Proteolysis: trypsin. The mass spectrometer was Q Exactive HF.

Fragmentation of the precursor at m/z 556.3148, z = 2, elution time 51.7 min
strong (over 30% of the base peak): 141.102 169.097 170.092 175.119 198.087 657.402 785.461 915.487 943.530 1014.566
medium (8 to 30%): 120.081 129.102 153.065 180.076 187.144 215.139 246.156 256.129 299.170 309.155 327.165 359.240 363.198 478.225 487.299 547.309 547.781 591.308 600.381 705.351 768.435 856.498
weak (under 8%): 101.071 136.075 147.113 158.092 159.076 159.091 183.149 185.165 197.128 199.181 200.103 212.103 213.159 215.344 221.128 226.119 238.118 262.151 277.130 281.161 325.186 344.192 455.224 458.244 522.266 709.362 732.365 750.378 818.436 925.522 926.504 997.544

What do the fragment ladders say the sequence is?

The 2+ precursor at m/z 556.3148 corresponds to a neutral mass of 1110.615 Da.

y ions, from the C-terminus, starting at water plus a proton (19.018):
y1 175.119: +156.101 = R
y2 246.156: +71.037 = A
y3 359.240: +113.084 = L/I
y4 487.299: +128.059 = Q
y5 600.381: +113.082 = L/I
y6 657.402: +57.021 = G
y7 785.461: +128.059 = Q
y8 856.498: +71.037 = A
y9 943.530: +87.032 = S
y10 1014.566: +71.036 = A
Delta (MH+ - last y): 97.06 = P

b ladder, read from the N-terminal end, beginning with a proton (1.007):
b2 169.097: +168.090 = a gap that may be A + P (this step gives no order)
b3 256.129: +87.032 = S
b4 327.165: +71.036 = A
b5 455.224: +128.059 = Q

PASAQGIQLAR, calculated mass 1110.615 Da, is the peptide that was matched. Telling L from I takes more than these masses.

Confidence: firm
Ions assigned: 101.071 immonium Q | 141.102 a2 | 158.092 y1-17 | 159.076 int. AS | 169.097 b2 | 175.119 y1 | 200.103 int. AQ | 238.118 b3-18 | 246.156 y2 | 256.129 b3 | 299.170 a4 | 309.155 b4-18 | 327.165 b4 | 359.240 y3 | 455.224 b5 | 487.299 y4 | 547.309 precursor-18^2 | 600.381 y5 | 657.402 y6 | 768.435 y7-17 | 785.461 y7 | 856.498 y8 | 925.522 y9-18 | 926.504 y9-17 | 943.530 y9 | 997.544 y10-17 | 1014.566 y10